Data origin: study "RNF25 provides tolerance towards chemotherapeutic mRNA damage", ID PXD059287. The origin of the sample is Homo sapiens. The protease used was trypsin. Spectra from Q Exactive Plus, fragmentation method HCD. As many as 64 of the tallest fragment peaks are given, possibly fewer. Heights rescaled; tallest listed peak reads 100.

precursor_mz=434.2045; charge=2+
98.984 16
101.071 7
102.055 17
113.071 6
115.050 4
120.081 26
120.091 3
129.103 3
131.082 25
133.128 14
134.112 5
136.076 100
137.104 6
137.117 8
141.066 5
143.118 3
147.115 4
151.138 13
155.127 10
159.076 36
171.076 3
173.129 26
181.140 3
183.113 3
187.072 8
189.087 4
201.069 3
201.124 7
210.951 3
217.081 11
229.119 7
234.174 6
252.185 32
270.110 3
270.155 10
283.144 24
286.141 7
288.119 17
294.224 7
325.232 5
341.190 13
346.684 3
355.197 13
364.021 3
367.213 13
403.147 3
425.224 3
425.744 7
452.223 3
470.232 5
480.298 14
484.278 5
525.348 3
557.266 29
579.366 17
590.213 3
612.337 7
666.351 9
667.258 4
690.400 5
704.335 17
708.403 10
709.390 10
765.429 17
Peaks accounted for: 136.076 -> immonium Y; 557.266 -> y5; 120.081 -> immonium F; 283.144 -> a2; 704.335 -> y6; 288.119 -> int. SEA; 102.055 -> immonium E; 341.190 -> y3; 155.127 -> y1; 270.155 -> y2; 137.117 -> y1-H2O; 470.232 -> y4; 403.147 -> int. SEAD; 270.110 -> int. SEA-H2O; 452.223 -> y4-H2O
Leading candidate: YFSEADK(+8.01)
Conf.: very high
Other possibilities: none
Modified residues: a heavy SILAC label on K7 | Molecular formula: C33[13C]6H54N6[15N]2O14 | Theoretical neutral mass: 866.3901 Da | Precursor mass error: +5.0 ppm | Bonds covered: 6 of 6 | Protein match: Inosine-5'-monophosphate dehydrogenase 2 (IMPDH2, P12268) | Protein positions: 430-436 | Organism: Homo sapiens | Neutral mass: 866.394 Da